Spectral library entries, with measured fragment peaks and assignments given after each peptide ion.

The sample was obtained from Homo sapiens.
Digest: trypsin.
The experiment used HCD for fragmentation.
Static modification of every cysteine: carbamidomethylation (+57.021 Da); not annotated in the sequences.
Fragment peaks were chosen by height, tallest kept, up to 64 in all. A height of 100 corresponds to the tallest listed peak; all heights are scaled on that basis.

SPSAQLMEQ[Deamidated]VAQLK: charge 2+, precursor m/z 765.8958
120.081	4	?
129.103	11	y1-18
130.087	6	y1-17
136.076	6	?
144.783	4	?
147.113	7	y1
149.714	4	?
157.097	37	a2
159.076	8	internal SA
164.020	4	?
185.092	47	b2
200.103	10	internal AQ
214.156	6	internal QL-28
221.403	5	?
235.906	5	?
236.104	7	?
238.115	4	?
242.150	7	internal QL
254.113	41	b3-18
256.127	9	?
259.093	5	internal EQ[Deamidated]
260.197	13	y2
272.125	20	b3
307.139	12	?
325.151	34	b4-18
343.162	26	b4
360.189	20	?
384.189	11	internal PSAQ
400.213	7	y7-17^2+
459.292	38	y4
471.219	27	b5
529.210	7	?
558.366	11	y5
566.293	7	b6-18
584.306	25	b6
687.401	13	y6
722.877	7	?
816.441	45	y7
853.741	7	?
915.461	6	?
947.487	100	y8
973.434	11	b9
1060.573	76	y9
1171.610	21	y10-17
1188.633	32	y10
1189.620	24	?
1259.664	28	y11
1346.697	29	y12
1347.668	13	?
Estimated confidence: 0.99